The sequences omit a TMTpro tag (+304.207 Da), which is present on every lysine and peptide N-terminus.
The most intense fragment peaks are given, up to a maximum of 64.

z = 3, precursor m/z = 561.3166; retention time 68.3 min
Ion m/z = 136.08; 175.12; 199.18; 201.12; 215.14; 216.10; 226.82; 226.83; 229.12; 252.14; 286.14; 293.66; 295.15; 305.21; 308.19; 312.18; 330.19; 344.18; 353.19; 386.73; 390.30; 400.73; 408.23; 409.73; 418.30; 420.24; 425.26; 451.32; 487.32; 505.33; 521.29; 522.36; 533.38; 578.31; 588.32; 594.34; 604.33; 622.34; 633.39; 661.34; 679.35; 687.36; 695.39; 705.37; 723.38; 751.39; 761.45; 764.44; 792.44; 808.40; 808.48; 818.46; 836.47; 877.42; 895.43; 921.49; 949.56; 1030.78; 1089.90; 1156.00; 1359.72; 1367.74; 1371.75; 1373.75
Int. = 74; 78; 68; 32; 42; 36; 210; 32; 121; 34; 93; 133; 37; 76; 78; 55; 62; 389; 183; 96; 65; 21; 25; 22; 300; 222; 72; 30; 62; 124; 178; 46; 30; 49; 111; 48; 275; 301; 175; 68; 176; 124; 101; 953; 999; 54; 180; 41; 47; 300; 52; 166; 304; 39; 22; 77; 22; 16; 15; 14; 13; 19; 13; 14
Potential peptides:
1. ISQQIGYYLHR (confidence 0.99)
Modifications: only the fixed ones; Elemental formula: C71[13C]7H121N19[15N]2O20; Intensity explained: 24%; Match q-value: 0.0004; Neutral mass: 1680.928 Da
Peak labels:
| m/z | ion |
|---|---|
| 136.08 | imm Y |
| 175.12 | y1 |
| 295.15 | y2-17 |
| 305.21 | cleaved tag |
| 312.18 | y2 |
| 390.30 | a1 |
| 408.23 | y3-17 |
| 418.30 | b1 |
| 425.26 | y3 |
| 487.32 | b2-18 |
| 505.33 | b2 |
| 588.32 | y4 |
| 633.39 | b3 |
| 751.39 | y5 |
| 761.45 | b4 |
| 808.40 | y6 |
| 921.49 | y7 |

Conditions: The peptides come from proteins digested with trypsin. Acquisition was done on Orbitrap Fusion Lumos.